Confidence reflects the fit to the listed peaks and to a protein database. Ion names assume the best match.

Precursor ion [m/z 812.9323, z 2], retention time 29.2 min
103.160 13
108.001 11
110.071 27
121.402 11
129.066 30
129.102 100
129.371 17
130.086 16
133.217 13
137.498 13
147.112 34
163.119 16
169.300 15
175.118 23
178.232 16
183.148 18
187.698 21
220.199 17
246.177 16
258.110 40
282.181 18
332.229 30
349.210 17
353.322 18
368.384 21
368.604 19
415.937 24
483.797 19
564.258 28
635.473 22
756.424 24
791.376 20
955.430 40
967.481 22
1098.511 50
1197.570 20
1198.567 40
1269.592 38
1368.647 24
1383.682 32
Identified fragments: 147.112 is y1; 332.229 is y3; 967.481 is y8; 1098.511 is y9; 1197.570 is y10; 1383.682 is y12; 129.102 is y1-H2O; 130.086 is y1-NH3
Best hit: KLSVVMVYEEDGKK [90%]
Formula: C72H121N17O23S
Calculated monoisotopic mass: 1623.8542 Da
Share of listed intensity explained: 31%
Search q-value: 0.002
Measured neutral mass: 1623.850 Da
Order taken from the database: K1-L2, S3-V4, V7-D11, G12-K13

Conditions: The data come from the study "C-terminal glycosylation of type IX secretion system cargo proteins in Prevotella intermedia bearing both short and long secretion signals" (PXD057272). This sample is of Prevotella intermedia ATCC 25611 = DSM 20706 origin. Conditions of this sample: strain: ATCC 25611; medium: brain-heart infusion and tryptic soy broth with hemin, vitamin K and cysteine; time: 24 h growth. Enzymatic digestion was performed using trypsin. Measurements were performed with Orbitrap Fusion Lumos as the instrument.